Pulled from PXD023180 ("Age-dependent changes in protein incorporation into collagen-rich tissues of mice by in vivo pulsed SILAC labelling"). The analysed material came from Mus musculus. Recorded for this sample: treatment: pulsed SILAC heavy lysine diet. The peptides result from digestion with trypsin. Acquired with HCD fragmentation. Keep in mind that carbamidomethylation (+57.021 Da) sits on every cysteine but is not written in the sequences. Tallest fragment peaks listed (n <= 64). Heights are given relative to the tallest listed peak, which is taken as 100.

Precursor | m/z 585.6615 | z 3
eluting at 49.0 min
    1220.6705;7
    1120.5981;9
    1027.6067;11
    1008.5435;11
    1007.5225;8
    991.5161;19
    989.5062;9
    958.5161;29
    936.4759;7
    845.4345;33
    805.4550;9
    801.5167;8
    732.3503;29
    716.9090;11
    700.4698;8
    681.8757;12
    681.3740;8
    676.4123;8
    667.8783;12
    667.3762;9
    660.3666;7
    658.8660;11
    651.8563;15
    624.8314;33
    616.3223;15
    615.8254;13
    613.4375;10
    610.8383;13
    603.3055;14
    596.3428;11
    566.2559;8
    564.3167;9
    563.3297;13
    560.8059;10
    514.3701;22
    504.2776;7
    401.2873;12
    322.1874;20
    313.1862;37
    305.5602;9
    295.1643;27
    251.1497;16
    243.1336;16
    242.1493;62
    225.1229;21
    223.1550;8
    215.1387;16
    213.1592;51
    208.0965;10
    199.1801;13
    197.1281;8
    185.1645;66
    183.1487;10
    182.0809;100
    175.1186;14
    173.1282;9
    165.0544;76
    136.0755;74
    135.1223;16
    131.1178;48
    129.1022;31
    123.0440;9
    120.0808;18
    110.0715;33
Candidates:
1. LQAIHLEGEKEIVIY (firm, 99%)
Monoisotopic mass: 1753.9614 Da
Explained intensity: 39%
Backbone bonds with an ion: 10 of 14
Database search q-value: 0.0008
Protein: Myomesin 2 (Myom2, Q14BI5)
Protein positions: 486-500
Protein's organism: Mus musculus
Neutral mass: 1753.963 Da
Peptide ends: one end was not made by the enzyme
Residues the ladder does not order: L1-Q2, I4-H5, G8-E9, K10-E11
Fragment assignments:
110.0715,imm H
136.0755,imm Y
182.0809,y1
225.1229,b2-NH3
242.1493,b2
295.1643,y2
313.1862,b3
322.1874,internal-AIH
563.3297,b5
615.8254,b11-H2O++
616.3223,b11-NH3++
624.8314,b11++
676.4123,b6
681.3740,b12++
681.8757,b12++ iso1
805.4550,b7
991.5161,b9